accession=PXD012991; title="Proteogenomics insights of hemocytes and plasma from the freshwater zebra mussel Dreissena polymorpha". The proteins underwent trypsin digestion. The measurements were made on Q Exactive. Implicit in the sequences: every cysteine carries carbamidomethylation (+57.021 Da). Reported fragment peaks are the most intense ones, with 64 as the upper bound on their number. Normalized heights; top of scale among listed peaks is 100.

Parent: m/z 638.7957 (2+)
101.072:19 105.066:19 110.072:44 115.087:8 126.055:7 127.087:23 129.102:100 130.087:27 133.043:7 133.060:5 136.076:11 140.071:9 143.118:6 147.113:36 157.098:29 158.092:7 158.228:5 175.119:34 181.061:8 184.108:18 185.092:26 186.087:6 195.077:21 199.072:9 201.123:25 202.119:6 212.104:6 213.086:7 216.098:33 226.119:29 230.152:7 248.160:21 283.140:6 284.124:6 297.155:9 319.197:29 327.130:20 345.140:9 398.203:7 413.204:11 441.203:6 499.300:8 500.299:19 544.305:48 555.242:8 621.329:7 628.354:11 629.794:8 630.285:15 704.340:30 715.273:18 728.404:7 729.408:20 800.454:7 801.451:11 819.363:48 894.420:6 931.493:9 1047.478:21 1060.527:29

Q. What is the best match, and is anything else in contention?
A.
  QTDIDCPQATK, probability 0.99

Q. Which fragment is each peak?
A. 101.072 -> a1; 129.102 -> y1-H2O; 130.087 -> y1-NH3; 133.043 -> C(cam) immonium; 147.113 -> y1; 202.119 -> a2; 212.104 -> b2-H2O; 213.086 -> b2-NH3; 230.152 -> y2-H2O; 248.160 -> y2; 297.155 -> internal-PQA; 319.197 -> y3; 327.130 -> b3-H2O; 345.140 -> b3; 398.203 -> internal-PQAT; 441.203 -> b4-NH3; 544.305 -> y5; 555.242 -> b5-H2O; 629.794 -> precursor-H2O^2+; 630.285 -> precursor-NH3^2+; 704.340 -> y6; 715.273 -> b6-H2O; 819.363 -> y7; 1047.478 -> y9

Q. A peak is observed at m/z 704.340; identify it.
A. Identity of m/z 704.340: y6 - the last 6 residues (CPQATK), charge 1+.

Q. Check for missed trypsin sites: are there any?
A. None.

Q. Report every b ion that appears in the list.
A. b3.